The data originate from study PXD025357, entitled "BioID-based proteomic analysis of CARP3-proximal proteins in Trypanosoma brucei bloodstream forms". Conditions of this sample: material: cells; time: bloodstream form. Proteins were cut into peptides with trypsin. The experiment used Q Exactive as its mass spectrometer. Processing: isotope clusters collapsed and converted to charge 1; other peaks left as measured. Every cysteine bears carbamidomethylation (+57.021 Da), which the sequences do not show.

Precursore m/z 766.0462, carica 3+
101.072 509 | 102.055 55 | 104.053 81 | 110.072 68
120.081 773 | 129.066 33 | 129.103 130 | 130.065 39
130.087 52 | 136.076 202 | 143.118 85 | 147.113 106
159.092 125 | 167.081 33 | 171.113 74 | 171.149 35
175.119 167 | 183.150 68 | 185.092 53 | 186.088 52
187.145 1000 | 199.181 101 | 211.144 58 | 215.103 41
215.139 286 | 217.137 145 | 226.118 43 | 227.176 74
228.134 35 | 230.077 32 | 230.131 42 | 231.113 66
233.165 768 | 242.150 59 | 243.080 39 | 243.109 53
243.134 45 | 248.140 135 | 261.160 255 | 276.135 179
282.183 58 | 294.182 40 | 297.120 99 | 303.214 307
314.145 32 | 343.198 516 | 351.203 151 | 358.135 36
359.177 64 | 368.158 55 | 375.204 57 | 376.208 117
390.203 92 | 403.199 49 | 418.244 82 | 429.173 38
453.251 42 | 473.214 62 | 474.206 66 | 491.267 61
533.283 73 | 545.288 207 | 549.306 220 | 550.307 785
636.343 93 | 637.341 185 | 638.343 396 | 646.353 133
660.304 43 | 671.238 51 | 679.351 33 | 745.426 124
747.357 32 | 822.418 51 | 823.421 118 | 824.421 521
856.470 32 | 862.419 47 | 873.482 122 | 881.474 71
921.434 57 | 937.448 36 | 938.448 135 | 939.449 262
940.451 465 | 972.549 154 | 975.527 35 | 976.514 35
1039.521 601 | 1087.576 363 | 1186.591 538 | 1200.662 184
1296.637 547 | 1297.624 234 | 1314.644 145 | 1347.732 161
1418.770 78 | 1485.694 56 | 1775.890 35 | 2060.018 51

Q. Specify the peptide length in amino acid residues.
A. Residue count: 20.

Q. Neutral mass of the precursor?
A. Neutral mass = 3 × (m/z − 1.00728) = 2295.117 Da.

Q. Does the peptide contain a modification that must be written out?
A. No modifications to list.

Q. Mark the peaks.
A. y1 175.119 | y2 303.214 | y3 418.244 | y5 646.353 | y6 745.426 | y7 873.482 | y8 972.549 | y9 1087.576 | y10 1200.662 | y11 1347.732 | y12 1418.770 | y16 1775.890 | b2 261.160 | b3 390.203 | y15-NH3 2+ 822.418 | a2 233.165 | DGG internal 230.077 | GGQ internal 243.109 | GGQA internal 314.145 | DGGQ internal 358.135 | Q immonium 101.072 | E immonium 102.055 | M immonium 104.053 | F immonium 120.081

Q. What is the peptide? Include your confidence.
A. {"FIEMDGGQAFIDVQVLDDKR": "99%"}

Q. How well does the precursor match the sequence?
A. Compared with the calculated m/z (766.0475), the error amounts to -1.6 ppm.

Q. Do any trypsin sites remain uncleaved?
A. The chain stayed uncut after K19, which makes 1.